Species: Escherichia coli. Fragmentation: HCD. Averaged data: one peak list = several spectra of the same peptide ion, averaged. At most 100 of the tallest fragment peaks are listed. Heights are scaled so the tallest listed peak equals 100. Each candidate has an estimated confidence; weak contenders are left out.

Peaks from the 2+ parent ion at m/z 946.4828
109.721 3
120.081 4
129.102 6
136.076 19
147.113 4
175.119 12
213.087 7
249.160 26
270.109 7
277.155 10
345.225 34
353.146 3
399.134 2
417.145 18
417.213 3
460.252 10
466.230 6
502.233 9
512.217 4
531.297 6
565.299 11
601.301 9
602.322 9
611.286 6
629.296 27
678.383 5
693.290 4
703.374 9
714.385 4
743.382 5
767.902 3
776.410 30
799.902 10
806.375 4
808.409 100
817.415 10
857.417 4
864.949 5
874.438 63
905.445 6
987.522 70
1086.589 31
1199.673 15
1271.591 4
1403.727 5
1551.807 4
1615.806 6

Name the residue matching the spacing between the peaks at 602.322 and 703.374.
The spacing of 101.052 matches threonine (T), whose residue mass is 101.048.

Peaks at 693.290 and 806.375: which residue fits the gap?
The gap comes to 113.085. The residue that fits is leucine or isoleucine (L/I), residue mass 113.084.

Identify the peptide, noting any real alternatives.
YLPDGM(+15.99)LVLGNTAADGIR
Confidence: very high
Competing matches: n/a

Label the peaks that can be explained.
[(136.08, "imm. Y"), (175.12, "y1"), (213.09, "internal PD"), (249.16, "a2"), (270.11, "internal PDG"), (277.16, "b2"), (345.23, "y3"), (417.15, "internal PDGM(+15.99)"), (417.21, "internal GM(+15.99)LV"), (460.25, "y4"), (602.32, "y6"), (629.30, "b6-CH4SO"), (693.29, "b6"), (703.37, "y7"), (776.41, "y16-CH4SO^2+"), (799.90, "y16-NH3^2+"), (806.38, "b7"), (808.41, "y16^2+"), (817.42, "y8"), (857.42, "y9-NH3"), (864.95, "y17^2+"), (874.44, "y9"), (905.45, "b8"), (987.52, "y10"), (1086.59, "y11"), (1199.67, "y12"), (1403.73, "y14"), (1551.81, "y16-CH4SO"), (1615.81, "y16")]

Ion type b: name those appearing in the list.
b2, b6, b7 and b8.

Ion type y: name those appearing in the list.
y1, y3, y4, y6, y7, y8, y9, y10, y11, y12, y14, y16 and y17.